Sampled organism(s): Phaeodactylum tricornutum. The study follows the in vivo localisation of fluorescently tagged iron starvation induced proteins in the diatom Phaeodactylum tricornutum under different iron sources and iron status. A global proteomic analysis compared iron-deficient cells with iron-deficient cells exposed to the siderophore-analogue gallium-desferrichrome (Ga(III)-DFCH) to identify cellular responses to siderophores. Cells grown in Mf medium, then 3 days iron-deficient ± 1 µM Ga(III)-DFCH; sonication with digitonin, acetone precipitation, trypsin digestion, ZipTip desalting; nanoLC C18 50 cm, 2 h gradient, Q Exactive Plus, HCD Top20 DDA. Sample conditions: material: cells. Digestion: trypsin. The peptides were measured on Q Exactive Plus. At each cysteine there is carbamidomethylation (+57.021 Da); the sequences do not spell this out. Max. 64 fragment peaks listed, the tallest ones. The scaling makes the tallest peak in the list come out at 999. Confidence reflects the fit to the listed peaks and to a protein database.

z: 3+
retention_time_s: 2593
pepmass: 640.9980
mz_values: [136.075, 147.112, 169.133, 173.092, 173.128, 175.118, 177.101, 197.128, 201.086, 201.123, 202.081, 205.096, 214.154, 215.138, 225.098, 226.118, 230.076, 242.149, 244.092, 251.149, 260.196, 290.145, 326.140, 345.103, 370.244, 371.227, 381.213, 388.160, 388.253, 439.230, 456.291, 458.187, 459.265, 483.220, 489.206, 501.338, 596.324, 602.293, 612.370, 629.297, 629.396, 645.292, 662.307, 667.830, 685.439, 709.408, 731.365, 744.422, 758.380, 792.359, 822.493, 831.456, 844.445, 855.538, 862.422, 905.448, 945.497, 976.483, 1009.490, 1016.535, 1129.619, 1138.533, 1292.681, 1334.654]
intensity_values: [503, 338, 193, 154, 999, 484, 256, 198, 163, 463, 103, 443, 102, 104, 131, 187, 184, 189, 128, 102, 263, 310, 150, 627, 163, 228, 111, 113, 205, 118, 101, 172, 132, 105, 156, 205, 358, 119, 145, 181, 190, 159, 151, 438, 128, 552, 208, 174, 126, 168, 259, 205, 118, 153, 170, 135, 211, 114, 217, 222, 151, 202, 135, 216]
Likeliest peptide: FGVTSHYLANSDQIQIK
Reliability: 99%
Other candidates: none in contention
Modified residues: none; Formula: C86H133N23O27; Calculated mass: 1919.9741 Da; Precursor error: -1.0 ppm; Explained intensity: 35%; Protein match: glutamate synthase (ferredoxin) (GltX, B7GAZ5); Species: Phaeodactylum tricornutum; Measured neutral mass: 1919.972 Da; Order taken from the database: F1-G2, V3-H6
Annotated peaks: 136.075 -> imm Y | 147.112 -> y1 | 177.101 -> a2 | 205.096 -> b2 | 260.196 -> y2 | 370.244 -> y3-H2O | 371.227 -> y3-NH3 | 388.160 -> int(SHY) | 388.253 -> y3 | 489.206 -> int(TSHY) | 501.338 -> y4 | 612.370 -> y5-NH3 | 629.297 -> b6 | 629.396 -> y5 | 744.422 -> y6 | 792.359 -> b7 | 831.456 -> y7 | 905.448 -> b8 | 945.497 -> y8 | 976.483 -> b9 | 1016.535 -> y9 | 1129.619 -> y10 | 1292.681 -> y11
Looks chimeric with: SLAEGEPVEFSIKEDDR (3+, m/z 640.98): 175.118 -> y1 | 201.123 -> b2 | 290.145 -> y2 | 662.307 -> y5 | 862.422 -> y7 | 1009.490 -> y8 | 1138.533 -> y9 | 1334.654 -> y11